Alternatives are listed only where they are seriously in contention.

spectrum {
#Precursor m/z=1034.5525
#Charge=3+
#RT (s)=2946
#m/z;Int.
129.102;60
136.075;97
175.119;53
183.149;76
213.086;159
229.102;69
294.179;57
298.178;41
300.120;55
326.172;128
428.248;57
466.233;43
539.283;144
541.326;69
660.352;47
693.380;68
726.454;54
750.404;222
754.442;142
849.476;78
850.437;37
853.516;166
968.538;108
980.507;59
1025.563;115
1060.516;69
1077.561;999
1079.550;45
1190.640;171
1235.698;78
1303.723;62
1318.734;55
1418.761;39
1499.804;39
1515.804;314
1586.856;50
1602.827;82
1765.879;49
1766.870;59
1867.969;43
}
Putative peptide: KADIINVVN[Deamidated]GPITYSPDILPMVGPHQGVR (98%)
Elemental formula: C139H225N37O41S; Calculated monoisotopic mass: 3100.6379 Da; Matched intensity: 91%; Bonds covered: 19 of 28; Species: Mus musculus; Residues whose order the peaks leave open: K1-I4, N6-V7, P11-I12, P24-V28
Annotation: 1077.56 -> y10, 1515.80 -> y14, 750.40 -> y7, 1190.64 -> y11, 853.52 -> b8, 213.09 -> int PD, 539.28 -> y10++, 754.44 -> b7, 326.17 -> int PDI, 1025.56 -> b10, 968.54 -> b9, 136.08 -> immonium Y, 1602.83 -> y15, 1235.70 -> b12, 849.48 -> y8, 541.33 -> b5, 1060.52 -> y10-NH3, 229.10 -> int PM, 693.38 -> y6, 1303.72 -> y12, 980.51 -> y9, 1766.87 -> y16 13C, 428.25 -> b4, 1318.73 -> b13-H2O, 300.12 -> int SPD, 726.45 -> a7, 175.12 -> y1, 1586.86 -> b15, 1765.88 -> y16, 660.35 -> b13-NH3++, 1418.76 -> y13, 1499.80 -> b14

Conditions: Sample origin: Mus musculus. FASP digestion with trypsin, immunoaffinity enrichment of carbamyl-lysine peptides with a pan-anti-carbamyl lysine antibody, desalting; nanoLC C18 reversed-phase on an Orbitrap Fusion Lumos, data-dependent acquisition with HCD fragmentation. Conditions of this sample: material: liver; extract: carbamyl-lysine peptide immunoenrichment. The sample was digested using trypsin. Which instrument and fragmentation? Orbitrap Fusion Lumos and HCD.